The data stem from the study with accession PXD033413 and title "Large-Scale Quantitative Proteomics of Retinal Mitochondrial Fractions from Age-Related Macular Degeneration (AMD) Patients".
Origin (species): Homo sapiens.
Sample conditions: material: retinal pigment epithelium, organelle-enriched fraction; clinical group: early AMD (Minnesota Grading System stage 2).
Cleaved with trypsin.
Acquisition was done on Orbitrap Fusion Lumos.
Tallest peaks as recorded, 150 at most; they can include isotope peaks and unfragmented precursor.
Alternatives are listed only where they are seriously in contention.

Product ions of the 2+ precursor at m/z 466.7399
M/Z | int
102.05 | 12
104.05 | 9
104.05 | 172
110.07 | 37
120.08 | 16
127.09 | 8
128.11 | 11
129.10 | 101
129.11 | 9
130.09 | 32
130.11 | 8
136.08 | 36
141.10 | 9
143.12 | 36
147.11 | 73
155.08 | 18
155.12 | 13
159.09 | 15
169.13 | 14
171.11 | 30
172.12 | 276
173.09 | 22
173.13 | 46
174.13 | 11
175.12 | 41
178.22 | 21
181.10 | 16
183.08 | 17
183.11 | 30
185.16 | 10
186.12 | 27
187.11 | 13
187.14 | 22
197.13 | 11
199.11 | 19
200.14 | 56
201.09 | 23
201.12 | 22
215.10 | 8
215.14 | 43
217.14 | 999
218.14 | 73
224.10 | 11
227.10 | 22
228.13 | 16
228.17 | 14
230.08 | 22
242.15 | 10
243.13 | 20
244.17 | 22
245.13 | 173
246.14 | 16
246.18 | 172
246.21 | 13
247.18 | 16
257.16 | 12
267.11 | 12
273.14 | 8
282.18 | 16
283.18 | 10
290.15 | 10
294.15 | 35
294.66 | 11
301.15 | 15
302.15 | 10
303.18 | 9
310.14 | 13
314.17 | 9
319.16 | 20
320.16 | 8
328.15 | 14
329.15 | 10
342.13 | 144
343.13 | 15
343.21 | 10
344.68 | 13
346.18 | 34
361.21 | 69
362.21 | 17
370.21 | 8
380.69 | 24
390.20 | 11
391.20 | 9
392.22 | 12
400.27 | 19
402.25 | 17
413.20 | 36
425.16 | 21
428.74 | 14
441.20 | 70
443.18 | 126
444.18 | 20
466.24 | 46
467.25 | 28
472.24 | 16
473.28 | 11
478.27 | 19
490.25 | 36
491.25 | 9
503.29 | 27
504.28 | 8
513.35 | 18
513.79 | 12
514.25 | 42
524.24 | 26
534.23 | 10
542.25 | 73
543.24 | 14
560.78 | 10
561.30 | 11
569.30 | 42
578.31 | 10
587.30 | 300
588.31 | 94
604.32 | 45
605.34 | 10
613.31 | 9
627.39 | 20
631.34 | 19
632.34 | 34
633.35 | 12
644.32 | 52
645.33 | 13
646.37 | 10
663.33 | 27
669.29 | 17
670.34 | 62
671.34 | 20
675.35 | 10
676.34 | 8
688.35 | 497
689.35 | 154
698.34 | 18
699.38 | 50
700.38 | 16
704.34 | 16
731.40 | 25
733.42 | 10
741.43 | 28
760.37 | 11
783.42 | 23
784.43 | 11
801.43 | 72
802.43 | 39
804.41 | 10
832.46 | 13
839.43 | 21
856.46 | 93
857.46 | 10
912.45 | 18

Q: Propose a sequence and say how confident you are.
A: MITPEDVK (confidence 99%)

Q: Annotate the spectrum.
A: E immonium = 102.05; M immonium = 104.05; y1-H2O = 129.10; y1-NH3 = 130.09; y1-H2O M+1 = 130.11; y1 = 147.11; internal TP-CO = 171.11; internal TP-H2O = 181.10; internal DV-CO = 187.11; internal IT-CO = 187.14; internal IT-H2O = 197.13; internal TP = 199.11; internal DV = 215.10; internal IT = 215.14; a2 = 217.14; a2 M+1 = 218.14; internal PE = 227.10; y2-H2O = 228.17; b2 = 245.13; b2 M+1 = 246.14; y2 = 246.18; y2 M+1 = 247.18; y5++ = 294.15; y5++ M+1 = 294.66; internal TPE-H2O = 310.14; internal TPE = 328.15; internal PED = 342.13; internal PED M+1 = 343.13; y6++ = 344.68; b3 = 346.18; y3 = 361.21; y3 M+1 = 362.21; y7-H2O++ = 392.22; internal PEDV = 441.20; internal TPED = 443.18; internal TPED M+1 = 444.18; y4-H2O = 472.24; y4 = 490.25; y4 M+1 = 491.25; y5 = 587.30; y5 M+1 = 588.31; b6-H2O = 669.29; y6-H2O = 670.34; y6-H2O M+1 = 671.34; y6 = 688.35; y6 M+1 = 689.35; y7-H2O = 783.42; y7-H2O M+1 = 784.43; y7 = 801.43; y7 M+1 = 802.43